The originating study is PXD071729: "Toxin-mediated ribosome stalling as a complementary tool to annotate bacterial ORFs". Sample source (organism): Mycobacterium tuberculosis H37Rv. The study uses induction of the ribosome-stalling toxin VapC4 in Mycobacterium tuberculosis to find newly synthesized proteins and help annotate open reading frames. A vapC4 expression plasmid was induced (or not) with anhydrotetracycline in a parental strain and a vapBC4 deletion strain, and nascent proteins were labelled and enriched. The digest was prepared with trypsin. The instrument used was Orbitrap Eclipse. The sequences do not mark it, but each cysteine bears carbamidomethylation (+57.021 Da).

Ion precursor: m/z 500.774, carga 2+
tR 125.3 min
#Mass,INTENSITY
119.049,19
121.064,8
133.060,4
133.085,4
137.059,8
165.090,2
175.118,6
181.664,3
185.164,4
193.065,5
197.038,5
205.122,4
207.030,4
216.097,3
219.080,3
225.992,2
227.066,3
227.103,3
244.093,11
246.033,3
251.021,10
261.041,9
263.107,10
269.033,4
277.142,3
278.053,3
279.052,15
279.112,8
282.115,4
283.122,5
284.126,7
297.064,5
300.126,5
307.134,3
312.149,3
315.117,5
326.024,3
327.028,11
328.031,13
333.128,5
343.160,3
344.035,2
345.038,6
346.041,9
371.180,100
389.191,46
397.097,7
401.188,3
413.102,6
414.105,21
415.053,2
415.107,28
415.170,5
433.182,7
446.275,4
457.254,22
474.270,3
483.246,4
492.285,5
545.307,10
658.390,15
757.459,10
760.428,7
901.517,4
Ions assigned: [(175.118, "y1 +R"), (474.270, "y4 +ALD"), (545.307, "y5 +A"), (658.390, "y6 +L"), (757.459, "y7 +V"), (244.093, "b2 +DQ"), (343.160, "b3 +V"), (227.066, "b2-NH3"), (216.097, "a2")]
Candidate: DQVLAALDR
Match confidence: probable
Mods: none | Intensity explained: 11% | Cleavages seen: 5 of 8 | From protein: Conserved protein (Rv2161c, O06216) | Taxon: Mycobacterium tuberculosis | Neutral mass: 999.533 Da